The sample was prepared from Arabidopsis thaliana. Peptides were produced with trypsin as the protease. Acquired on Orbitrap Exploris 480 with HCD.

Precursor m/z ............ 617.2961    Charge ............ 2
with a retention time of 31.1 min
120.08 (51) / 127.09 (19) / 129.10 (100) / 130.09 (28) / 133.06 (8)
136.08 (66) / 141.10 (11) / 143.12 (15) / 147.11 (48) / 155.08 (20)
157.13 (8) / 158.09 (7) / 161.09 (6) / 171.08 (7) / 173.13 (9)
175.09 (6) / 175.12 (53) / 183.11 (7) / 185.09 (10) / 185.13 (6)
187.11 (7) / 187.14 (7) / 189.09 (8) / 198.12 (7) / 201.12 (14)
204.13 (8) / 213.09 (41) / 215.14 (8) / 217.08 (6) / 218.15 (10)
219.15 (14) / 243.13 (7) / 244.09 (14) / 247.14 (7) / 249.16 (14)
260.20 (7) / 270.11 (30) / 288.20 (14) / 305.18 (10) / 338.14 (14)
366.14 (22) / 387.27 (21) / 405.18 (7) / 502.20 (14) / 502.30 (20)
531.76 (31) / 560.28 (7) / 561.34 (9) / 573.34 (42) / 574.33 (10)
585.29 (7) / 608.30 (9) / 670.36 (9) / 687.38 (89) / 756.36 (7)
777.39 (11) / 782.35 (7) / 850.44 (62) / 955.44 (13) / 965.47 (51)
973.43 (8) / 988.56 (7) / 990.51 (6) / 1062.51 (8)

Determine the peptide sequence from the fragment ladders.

Since the precursor at m/z 617.2961 has charge 2+, its neutral mass is 1232.578 Da.

y series | from C-terminus | start H2O + H+ (19.018):
y1 175.12: +156.10 = R
y2 288.20: +113.08 = L/I
y3 387.27: +99.07 = V
y4 502.30: +115.03 = D
y5 573.34: +71.04 = A
y6 687.38: +114.04 = N
y7 850.44: +163.06 = Y
y8 965.47: +115.03 = D
y9 1062.51: +97.04 = P
From: last y ion; to: whole peptide (MH+); difference: 171.07 = maybe G + N; order not shown

That gives (171.07 Da)PDYNADVLR; these steps do not settle the rest. Leu and Ile weigh the same, so both are written L.

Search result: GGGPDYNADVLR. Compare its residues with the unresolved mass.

171.07: GGG, 171.064 by calculation
Total: 1232.579 Da calculated, 1232.578 Da from the precursor.

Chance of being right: 0.99
What each peak is:
127.09: int. GP-CO
136.08: Y immonium
155.08: int. GP
158.09: y1-NH3
175.12: y1
185.09: int. PD-CO
213.09: int. PD
270.11: int. GPD
288.20: y2
366.14: b5-H2O
387.27: y3
502.30: y4
531.76: y9++
560.28: y10++
573.34: y5
670.36: y6-NH3
687.38: y6
850.44: y7
965.47: y8
1062.51: y9